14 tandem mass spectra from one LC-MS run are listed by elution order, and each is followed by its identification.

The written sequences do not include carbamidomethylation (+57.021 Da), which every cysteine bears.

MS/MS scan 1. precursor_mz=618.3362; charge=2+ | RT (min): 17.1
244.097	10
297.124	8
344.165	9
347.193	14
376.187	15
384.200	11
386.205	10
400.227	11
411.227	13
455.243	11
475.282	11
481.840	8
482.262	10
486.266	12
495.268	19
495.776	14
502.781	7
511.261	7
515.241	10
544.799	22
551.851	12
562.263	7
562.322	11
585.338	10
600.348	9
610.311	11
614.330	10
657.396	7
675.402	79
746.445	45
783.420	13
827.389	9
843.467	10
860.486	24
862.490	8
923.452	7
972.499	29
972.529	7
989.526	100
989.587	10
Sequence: FVENALSKAEK (confidence 0.99)
Assignments:
244.097	10	?
297.124	8	?
344.165	9	?
347.193	14	y3
376.187	15	b3
384.200	11	?
386.205	10	internal-NALS
400.227	11	?
411.227	13	?
455.243	11	?
475.282	11	y4
481.840	8	?
482.262	10	?
486.266	12	y9-H2O++
495.268	19	y9++
495.776	14	?
502.781	7	?
511.261	7	?
515.241	10	?
544.799	22	y10++
551.851	12	?
562.263	7	?
562.322	11	y5
585.338	10	?
600.348	9	?
610.311	11	?
614.330	10	?
657.396	7	y6-H2O
675.402	79	y6
746.445	45	y7
783.420	13	?
827.389	9	?
843.467	10	y8-NH3
860.486	24	y8
862.490	8	?
923.452	7	?
972.499	29	y9-NH3
972.529	7	?
989.526	100	y9
989.587	10	?

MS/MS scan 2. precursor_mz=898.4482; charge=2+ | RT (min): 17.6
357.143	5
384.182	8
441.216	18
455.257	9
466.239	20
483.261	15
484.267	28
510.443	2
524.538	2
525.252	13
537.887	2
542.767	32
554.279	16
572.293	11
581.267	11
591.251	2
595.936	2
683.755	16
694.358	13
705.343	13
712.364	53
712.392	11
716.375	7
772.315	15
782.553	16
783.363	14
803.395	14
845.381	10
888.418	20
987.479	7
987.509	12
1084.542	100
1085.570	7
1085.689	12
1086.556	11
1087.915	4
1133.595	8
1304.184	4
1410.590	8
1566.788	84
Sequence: GTAPSAGGLPPSSSGATAGPR (confidence 0.90)
Assignments:
357.143	5	?
384.182	8	?
441.216	18	?
455.257	9	?
466.239	20	?
483.261	15	y5-H2O
484.267	28	?
510.443	2	?
524.538	2	?
525.252	13	?
537.887	2	?
542.767	32	y12++
554.279	16	?
572.293	11	?
581.267	11	b8-H2O
591.251	2	?
595.936	2	?
683.755	16	?
694.358	13	b9-H2O
705.343	13	?
712.364	53	b9
712.392	11	?
716.375	7	y8
772.315	15	?
782.553	16	?
783.363	14	?
803.395	14	y9
845.381	10	?
888.418	20	?
987.479	7	y11
987.509	12	?
1084.542	100	y12
1085.570	7	?
1085.689	12	?
1086.556	11	?
1087.915	4	?
1133.595	8	?
1304.184	4	?
1410.590	8	?
1566.788	84	y18

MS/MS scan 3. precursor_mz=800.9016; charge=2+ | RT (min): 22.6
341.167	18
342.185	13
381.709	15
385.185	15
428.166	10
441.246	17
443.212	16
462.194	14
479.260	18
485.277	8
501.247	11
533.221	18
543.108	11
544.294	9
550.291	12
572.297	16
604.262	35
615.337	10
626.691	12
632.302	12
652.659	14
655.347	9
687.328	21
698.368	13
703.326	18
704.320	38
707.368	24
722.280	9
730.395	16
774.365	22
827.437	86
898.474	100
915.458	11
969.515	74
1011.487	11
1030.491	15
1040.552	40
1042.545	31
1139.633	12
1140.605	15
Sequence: MMAGAVAAAPSASPAAAR (confidence 0.90)
Assignments:
341.167	18	?
342.185	13	?
381.709	15	?
385.185	15	?
428.166	10	?
441.246	17	?
443.212	16	?
462.194	14	?
479.260	18	?
485.277	8	y5
501.247	11	?
533.221	18	?
543.108	11	?
544.294	9	?
550.291	12	?
572.297	16	?
604.262	35	?
615.337	10	?
626.691	12	?
632.302	12	b7
652.659	14	?
655.347	9	?
687.328	21	?
698.368	13	?
703.326	18	b8
704.320	38	?
707.368	24	?
722.280	9	?
730.395	16	y8
774.365	22	b9
827.437	86	y9
898.474	100	y10
915.458	11	?
969.515	74	y11
1011.487	11	b12-H2O
1030.491	15	?
1040.552	40	y12
1042.545	31	?
1139.633	12	y13
1140.605	15	?

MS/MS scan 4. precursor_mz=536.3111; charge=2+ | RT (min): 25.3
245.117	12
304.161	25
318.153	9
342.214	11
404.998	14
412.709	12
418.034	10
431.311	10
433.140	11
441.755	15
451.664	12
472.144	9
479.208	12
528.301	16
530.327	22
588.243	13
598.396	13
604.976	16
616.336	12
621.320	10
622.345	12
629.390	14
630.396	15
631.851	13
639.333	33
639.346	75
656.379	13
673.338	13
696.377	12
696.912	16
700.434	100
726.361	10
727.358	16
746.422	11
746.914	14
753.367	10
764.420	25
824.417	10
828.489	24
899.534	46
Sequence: TAAQAVLLER (confidence 0.99)
Assignments:
245.117	12	?
304.161	25	y2
318.153	9	?
342.214	11	?
404.998	14	?
412.709	12	?
418.034	10	?
431.311	10	?
433.140	11	?
441.755	15	y8-NH3++
451.664	12	?
472.144	9	?
479.208	12	?
528.301	16	?
530.327	22	y4
588.243	13	?
598.396	13	?
604.976	16	?
616.336	12	?
621.320	10	?
622.345	12	?
629.390	14	y5
630.396	15	?
631.851	13	?
639.333	33	?
639.346	75	?
656.379	13	?
673.338	13	?
696.377	12	?
696.912	16	?
700.434	100	y6
726.361	10	?
727.358	16	?
746.422	11	?
746.914	14	?
753.367	10	?
764.420	25	?
824.417	10	?
828.489	24	y7
899.534	46	y8

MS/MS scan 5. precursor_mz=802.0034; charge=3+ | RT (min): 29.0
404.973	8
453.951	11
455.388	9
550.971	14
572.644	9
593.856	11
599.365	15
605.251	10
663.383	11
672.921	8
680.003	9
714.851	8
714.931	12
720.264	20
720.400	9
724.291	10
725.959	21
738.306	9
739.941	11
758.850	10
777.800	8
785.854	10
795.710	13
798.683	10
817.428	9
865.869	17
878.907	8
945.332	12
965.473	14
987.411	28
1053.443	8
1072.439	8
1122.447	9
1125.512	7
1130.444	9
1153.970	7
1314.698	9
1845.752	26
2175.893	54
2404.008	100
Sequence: VEAMQDCRECCGGMGFLAANK (confidence 0.99)
Assignments:
404.973	8	?
453.951	11	?
455.388	9	?
550.971	14	?
572.644	9	?
593.856	11	?
599.365	15	?
605.251	10	?
663.383	11	y6
672.921	8	?
680.003	9	?
714.851	8	?
714.931	12	?
720.264	20	b11++
720.400	9	y7
724.291	10	?
725.959	21	?
738.306	9	?
739.941	11	?
758.850	10	?
777.800	8	?
785.854	10	y14++
795.710	13	?
798.683	10	?
817.428	9	?
865.869	17	y15++
878.907	8	?
945.332	12	?
965.473	14	?
987.411	28	y17++
1053.443	8	?
1072.439	8	b19++
1122.447	9	?
1125.512	7	y11
1130.444	9	?
1153.970	7	?
1314.698	9	?
1845.752	26	y16
2175.893	54	y19
2404.008	100	precursor

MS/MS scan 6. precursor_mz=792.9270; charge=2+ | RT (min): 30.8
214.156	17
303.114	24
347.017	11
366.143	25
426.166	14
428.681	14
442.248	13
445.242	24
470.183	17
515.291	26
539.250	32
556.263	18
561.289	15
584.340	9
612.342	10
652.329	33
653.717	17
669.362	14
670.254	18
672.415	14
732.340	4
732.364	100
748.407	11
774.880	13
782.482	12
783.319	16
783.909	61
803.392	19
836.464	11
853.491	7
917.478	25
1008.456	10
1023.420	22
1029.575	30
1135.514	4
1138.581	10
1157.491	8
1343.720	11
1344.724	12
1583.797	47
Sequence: QLGEQLLAGNEAVSR (confidence 0.90)
Assignments:
214.156	17	a2
303.114	24	?
347.017	11	?
366.143	25	?
426.166	14	?
428.681	14	?
442.248	13	?
445.242	24	?
470.183	17	?
515.291	26	y10++
539.250	32	b5-NH3
556.263	18	b5
561.289	15	y5
584.340	9	?
612.342	10	?
652.329	33	b6-NH3
653.717	17	?
669.362	14	b6
670.254	18	?
672.415	14	?
732.340	4	?
732.364	100	y7
748.407	11	?
774.880	13	?
782.482	12	?
783.319	16	?
783.909	61	precursor-H2O++
803.392	19	y8
836.464	11	b8-NH3
853.491	7	b8
917.478	25	?
1008.456	10	?
1023.420	22	?
1029.575	30	y10
1135.514	4	?
1138.581	10	?
1157.491	8	?
1343.720	11	?
1344.724	12	?
1583.797	47	?

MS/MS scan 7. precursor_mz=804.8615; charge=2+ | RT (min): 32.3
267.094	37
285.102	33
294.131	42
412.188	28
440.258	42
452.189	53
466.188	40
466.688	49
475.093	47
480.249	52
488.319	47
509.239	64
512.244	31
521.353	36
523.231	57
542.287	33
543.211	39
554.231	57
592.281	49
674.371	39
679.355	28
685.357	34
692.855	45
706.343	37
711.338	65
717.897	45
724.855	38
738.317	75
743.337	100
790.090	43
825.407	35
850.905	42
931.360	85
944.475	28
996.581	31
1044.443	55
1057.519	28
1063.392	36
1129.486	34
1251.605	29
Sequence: HM[+15.9949]EQPYELLSATSS (confidence 0.90)
Assignments:
267.094	37	b2-H2O
285.102	33	b2
294.131	42	y3
412.188	28	?
440.258	42	?
452.189	53	?
466.188	40	b7++
466.688	49	?
475.093	47	?
480.249	52	?
488.319	47	?
509.239	64	?
512.244	31	?
521.353	36	?
523.231	57	?
542.287	33	?
543.211	39	?
554.231	57	?
592.281	49	?
674.371	39	?
679.355	28	?
685.357	34	?
692.855	45	?
706.343	37	?
711.338	65	?
717.897	45	?
724.855	38	?
738.317	75	b6-CH4SO
743.337	100	b13-H2O++
790.090	43	?
825.407	35	?
850.905	42	?
931.360	85	b7
944.475	28	?
996.581	31	?
1044.443	55	b8
1057.519	28	?
1063.392	36	?
1129.486	34	?
1251.605	29	b11-CH4SO

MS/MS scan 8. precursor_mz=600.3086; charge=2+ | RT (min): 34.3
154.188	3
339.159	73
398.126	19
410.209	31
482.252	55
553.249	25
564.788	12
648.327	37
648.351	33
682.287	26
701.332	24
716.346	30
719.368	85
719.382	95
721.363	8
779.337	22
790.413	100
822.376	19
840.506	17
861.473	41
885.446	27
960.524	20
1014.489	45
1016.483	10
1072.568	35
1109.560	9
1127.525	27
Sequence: [-17.0265]-QQVAAAMEQLK (confidence 0.90)
Assignments:
154.188	3	?
339.159	73	?
398.126	19	?
410.209	31	b4
482.252	55	?
553.249	25	?
564.788	12	?
648.327	37	y5
648.351	33	?
682.287	26	?
701.332	24	?
716.346	30	?
719.368	85	?
719.382	95	y6
721.363	8	?
779.337	22	?
790.413	100	y7
822.376	19	?
840.506	17	?
861.473	41	?
885.446	27	?
960.524	20	y9
1014.489	45	?
1016.483	10	?
1072.568	35	?
1109.560	9	?
1127.525	27	?

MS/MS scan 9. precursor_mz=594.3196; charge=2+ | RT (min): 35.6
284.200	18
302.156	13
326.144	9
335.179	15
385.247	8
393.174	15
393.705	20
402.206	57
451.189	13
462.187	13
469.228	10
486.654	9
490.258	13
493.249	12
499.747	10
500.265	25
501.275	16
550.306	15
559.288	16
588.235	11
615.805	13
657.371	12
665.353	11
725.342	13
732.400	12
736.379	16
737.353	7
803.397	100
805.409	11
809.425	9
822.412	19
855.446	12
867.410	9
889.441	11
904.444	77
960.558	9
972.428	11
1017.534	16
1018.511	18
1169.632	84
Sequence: AVLTPEEIMGK (confidence 0.90)
Assignments:
284.200	18	b3
302.156	13	internal-IMG
326.144	9	?
335.179	15	y3
385.247	8	b4
393.174	15	?
393.705	20	?
402.206	57	y7++
451.189	13	?
462.187	13	?
469.228	10	?
486.654	9	?
490.258	13	?
493.249	12	?
499.747	10	?
500.265	25	y9-H2O++
501.275	16	?
550.306	15	?
559.288	16	y5-H2O
588.235	11	?
615.805	13	?
657.371	12	?
665.353	11	?
725.342	13	?
732.400	12	?
736.379	16	?
737.353	7	?
803.397	100	y7
805.409	11	?
809.425	9	?
822.412	19	?
855.446	12	?
867.410	9	?
889.441	11	?
904.444	77	y8
960.558	9	?
972.428	11	?
1017.534	16	y9
1018.511	18	?
1169.632	84	?

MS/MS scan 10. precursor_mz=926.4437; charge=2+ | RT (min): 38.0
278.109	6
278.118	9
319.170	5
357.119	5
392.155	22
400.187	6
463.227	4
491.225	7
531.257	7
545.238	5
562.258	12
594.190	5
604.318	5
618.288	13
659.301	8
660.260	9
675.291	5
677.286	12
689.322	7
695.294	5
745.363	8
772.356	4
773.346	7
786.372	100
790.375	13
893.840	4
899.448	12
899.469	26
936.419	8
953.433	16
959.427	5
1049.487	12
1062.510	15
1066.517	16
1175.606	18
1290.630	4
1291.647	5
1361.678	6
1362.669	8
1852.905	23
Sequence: NYNVADIYLPASPDGSR (confidence 0.99)
Assignments:
278.109	6	?
278.118	9	b2
319.170	5	y3
357.119	5	?
392.155	22	b3
400.187	6	?
463.227	4	a4
491.225	7	b4
531.257	7	y5
545.238	5	b5-NH3
562.258	12	b5
594.190	5	?
604.318	5	?
618.288	13	y6
659.301	8	?
660.260	9	b6-NH3
675.291	5	?
677.286	12	b6
689.322	7	y7
695.294	5	?
745.363	8	?
772.356	4	b7-H2O
773.346	7	b7-NH3
786.372	100	y8
790.375	13	b7
893.840	4	?
899.448	12	y9
899.469	26	?
936.419	8	b8-NH3
953.433	16	b8
959.427	5	?
1049.487	12	b9-NH3
1062.510	15	y10
1066.517	16	b9
1175.606	18	y11
1290.630	4	y12
1291.647	5	?
1361.678	6	y13
1362.669	8	?
1852.905	23	?

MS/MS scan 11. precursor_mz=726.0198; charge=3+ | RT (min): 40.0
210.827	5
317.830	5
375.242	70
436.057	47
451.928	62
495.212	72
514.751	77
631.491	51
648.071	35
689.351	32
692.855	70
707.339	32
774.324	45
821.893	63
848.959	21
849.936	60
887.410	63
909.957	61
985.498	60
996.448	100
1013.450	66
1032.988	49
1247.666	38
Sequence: LAAFMEEHVYPAEEALEAR (confidence 0.90)
Assignments:
210.827	5	?
317.830	5	?
375.242	70	?
436.057	47	?
451.928	62	?
495.212	72	?
514.751	77	b9++
631.491	51	?
648.071	35	?
689.351	32	?
692.855	70	y12++
707.339	32	?
774.324	45	?
821.893	63	y14++
848.959	21	?
849.936	60	?
887.410	63	y15++
909.957	61	?
985.498	60	y9
996.448	100	y17++
1013.450	66	?
1032.988	49	?
1247.666	38	?

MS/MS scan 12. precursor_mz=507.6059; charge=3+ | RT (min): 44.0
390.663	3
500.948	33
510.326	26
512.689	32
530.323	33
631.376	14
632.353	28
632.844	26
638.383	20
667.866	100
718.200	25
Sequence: DAADELKFTELLR (confidence 0.90)
Assignments:
390.663	3	?
500.948	33	?
510.326	26	y8++
512.689	32	?
530.323	33	y4
631.376	14	y5
632.353	28	y10++
632.844	26	?
638.383	20	?
667.866	100	y11++
718.200	25	?

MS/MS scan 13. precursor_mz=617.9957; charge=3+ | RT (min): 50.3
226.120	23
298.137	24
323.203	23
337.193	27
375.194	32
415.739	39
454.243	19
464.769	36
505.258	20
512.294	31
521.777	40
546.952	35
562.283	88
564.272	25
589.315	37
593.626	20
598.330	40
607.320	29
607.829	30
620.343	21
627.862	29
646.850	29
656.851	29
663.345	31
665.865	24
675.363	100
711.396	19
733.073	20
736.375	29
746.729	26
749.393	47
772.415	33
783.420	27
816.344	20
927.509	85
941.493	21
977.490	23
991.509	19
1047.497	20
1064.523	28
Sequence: VPPAPSAELDSLLGGCLR (confidence 0.90)
Assignments:
226.120	23	?
298.137	24	?
323.203	23	?
337.193	27	?
375.194	32	?
415.739	39	?
454.243	19	?
464.769	36	?
505.258	20	y4
512.294	31	?
521.777	40	?
546.952	35	?
562.283	88	y5
564.272	25	?
589.315	37	?
593.626	20	?
598.330	40	?
607.320	29	?
607.829	30	?
620.343	21	b7
627.862	29	?
646.850	29	?
656.851	29	?
663.345	31	?
665.865	24	?
675.363	100	y6
711.396	19	?
733.073	20	?
736.375	29	?
746.729	26	?
749.393	47	b8
772.415	33	?
783.420	27	?
816.344	20	?
927.509	85	?
941.493	21	?
977.490	23	b10
991.509	19	?
1047.497	20	?
1064.523	28	b11

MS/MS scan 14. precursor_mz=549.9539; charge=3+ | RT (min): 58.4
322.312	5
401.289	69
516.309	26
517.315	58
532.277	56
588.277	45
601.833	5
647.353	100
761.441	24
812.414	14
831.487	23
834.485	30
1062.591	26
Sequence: LADAESMVALMDLLR (confidence 0.90)
Assignments:
322.312	5	?
401.289	69	y3
516.309	26	y4
517.315	58	?
532.277	56	?
588.277	45	?
601.833	5	?
647.353	100	y5
761.441	24	?
812.414	14	?
831.487	23	y7
834.485	30	?
1062.591	26	?

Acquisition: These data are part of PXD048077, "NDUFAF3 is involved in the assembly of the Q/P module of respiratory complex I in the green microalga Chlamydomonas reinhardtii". The biological material was derived from Chlamydomonas reinhardtii. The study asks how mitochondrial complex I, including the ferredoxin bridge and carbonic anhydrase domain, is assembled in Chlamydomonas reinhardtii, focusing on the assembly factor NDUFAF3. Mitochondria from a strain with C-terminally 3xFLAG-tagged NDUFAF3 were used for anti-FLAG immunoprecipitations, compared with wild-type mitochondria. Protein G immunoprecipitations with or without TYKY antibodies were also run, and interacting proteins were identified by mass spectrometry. Sample conditions: material: purified mitochondria; extract: immunoprecipitation eluate. The enzyme used for digestion was trypsin. Recorded on Q Exactive.